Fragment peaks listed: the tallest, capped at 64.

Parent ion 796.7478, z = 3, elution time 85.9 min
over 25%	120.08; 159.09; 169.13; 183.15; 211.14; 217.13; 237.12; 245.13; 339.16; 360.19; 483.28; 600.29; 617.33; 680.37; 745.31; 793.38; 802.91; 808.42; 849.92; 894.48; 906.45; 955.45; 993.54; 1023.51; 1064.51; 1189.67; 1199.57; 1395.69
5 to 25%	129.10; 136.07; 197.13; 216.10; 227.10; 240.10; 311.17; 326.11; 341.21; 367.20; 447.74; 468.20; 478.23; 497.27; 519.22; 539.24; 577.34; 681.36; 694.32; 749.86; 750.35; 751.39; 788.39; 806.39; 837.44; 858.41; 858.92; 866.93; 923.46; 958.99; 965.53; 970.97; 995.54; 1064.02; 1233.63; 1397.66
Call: AVVHGILM[Oxidation]GVPVPFPIPEPDGCK, fairly confident, 90%
Modified residues: oxidation on M8
Chemical formula: C110H174N26O29S2
Monoisotopic mass: 2387.2381 Da
Intensity explained: 39%
Cleavages seen: 9 of 22
Protein's organism: Homo sapiens
Observed mass: 2387.222 Da
Interpreted peaks: 519.22 [y5]; 745.31 [y7]; 858.41 [y8]; 955.45 [y9]; 478.23 [y9^2+]; 1199.57 [y11]; 600.29 [y11^2+]; 1395.69 [y13]; 849.92 [y16^2+]; 906.45 [y17^2+]; 577.34 [b6]; 894.48 [b9]; 447.74 [b9^2+]; 993.54 [b10]; 497.27 [b10^2+]; 1189.67 [b12]; 129.10 [y1-H2O]; 681.36 [int(PFPIPE)]; 120.08 [imm F]

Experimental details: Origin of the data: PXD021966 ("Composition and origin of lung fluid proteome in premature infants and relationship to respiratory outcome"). Organism of origin: Homo sapiens. Experimental condition: material: tracheal aspirate; clinical group: intubated premature infant with lung injury. The protease used was trypsin. Instrument and fragmentation method: Q Exactive, HCD.